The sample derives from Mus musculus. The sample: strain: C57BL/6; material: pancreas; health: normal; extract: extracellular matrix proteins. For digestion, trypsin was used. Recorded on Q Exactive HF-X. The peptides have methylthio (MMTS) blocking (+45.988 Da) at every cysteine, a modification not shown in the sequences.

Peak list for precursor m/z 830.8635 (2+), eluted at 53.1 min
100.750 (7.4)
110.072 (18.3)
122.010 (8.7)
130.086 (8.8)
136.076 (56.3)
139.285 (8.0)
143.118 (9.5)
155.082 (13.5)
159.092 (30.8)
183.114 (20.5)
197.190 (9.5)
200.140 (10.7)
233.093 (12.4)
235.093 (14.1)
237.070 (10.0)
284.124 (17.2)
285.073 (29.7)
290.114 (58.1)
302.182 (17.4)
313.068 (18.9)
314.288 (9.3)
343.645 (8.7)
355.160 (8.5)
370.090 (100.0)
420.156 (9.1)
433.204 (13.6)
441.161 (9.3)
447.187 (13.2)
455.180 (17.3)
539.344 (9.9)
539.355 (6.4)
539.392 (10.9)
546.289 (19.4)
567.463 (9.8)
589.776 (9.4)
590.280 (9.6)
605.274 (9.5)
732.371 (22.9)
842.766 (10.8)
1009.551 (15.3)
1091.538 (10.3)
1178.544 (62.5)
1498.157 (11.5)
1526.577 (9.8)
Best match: YCGLPGEYWLGNDK
Reliability: high, 90%
PTMs: only the fixed ones; Calculated mass: 1659.7062 Da; Error: +3.8 ppm; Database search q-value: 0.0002; Protein's organism: Mus musculus; Precursor neutral mass: 1659.712 Da; Order taken from the database: Y1-C2, P5-Y8, G11-K14
Assigned peaks:
mz,ion
433.204,y(4)
546.289,y(5)
732.371,y(6)
1178.544,y(10)
589.776,y(10)++
313.068,b(2)
370.090,b(3)
130.086,y(1)-NH3
285.073,a(2)
155.082,internal PG
284.124,internal PGE
447.187,internal PGEY
136.076,imm(Y)
159.092,imm(W)
590.280,y(10)++ M+1